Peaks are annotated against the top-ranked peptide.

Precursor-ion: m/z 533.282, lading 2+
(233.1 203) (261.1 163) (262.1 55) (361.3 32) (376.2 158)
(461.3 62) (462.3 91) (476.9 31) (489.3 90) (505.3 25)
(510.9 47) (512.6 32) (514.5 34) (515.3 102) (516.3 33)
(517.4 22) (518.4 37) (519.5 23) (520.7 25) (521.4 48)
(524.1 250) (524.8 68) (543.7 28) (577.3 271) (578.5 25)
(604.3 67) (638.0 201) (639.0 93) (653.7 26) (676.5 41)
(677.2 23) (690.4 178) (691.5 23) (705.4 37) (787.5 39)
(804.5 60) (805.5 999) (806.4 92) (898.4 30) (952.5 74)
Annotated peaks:
233.1  a2
261.1  b2
361.3  y3
376.2  b3
461.3  a4
462.3  y4
476.9  y8^2
489.3  b4
524.1  parent-H2O^2
577.3  y5
578.5  y5 M+1
604.3  b5
690.4  y6
691.5  y6 M+1
705.4  b6
804.5  b7
805.5  y7
806.4  y7 M+1
952.5  y8
What it could be:
- LFDLDTVSR - secure
Mods: none; Molecular formula: C47H76N12O16; Backbone bonds with an ion: 7 of 8; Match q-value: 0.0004; Taxon: Clostridioides difficile; Observed mass: 1064.549 Da; Stretches of unproven order: S8-R9

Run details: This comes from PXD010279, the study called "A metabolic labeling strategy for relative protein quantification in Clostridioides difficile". Source organism: Clostridioides difficile 630. Cytosolic protein from sonicated cells, 14N sample mixed 1:1 with 15N heavy standard, SDS-PAGE with 10 gel slices, in-gel trypsin digestion, iRT peptides; nanoLC C18 80 min gradient, LTQ Orbitrap Velos Pro, top-20 DDA. Recorded for this sample: strain: 630Δerm; material: cells; extract: cytosolic protein fraction; medium: brain heart infusion (BHI) complex medium; time: early stationary phase; internal standard: 15N-labelled cells grown on 15N-CDCM. Digest: trypsin. Instrument = LTQ Orbitrap Velos; fragmentation = CID. The fragment scans are low resolution (about ±0.5 m/z).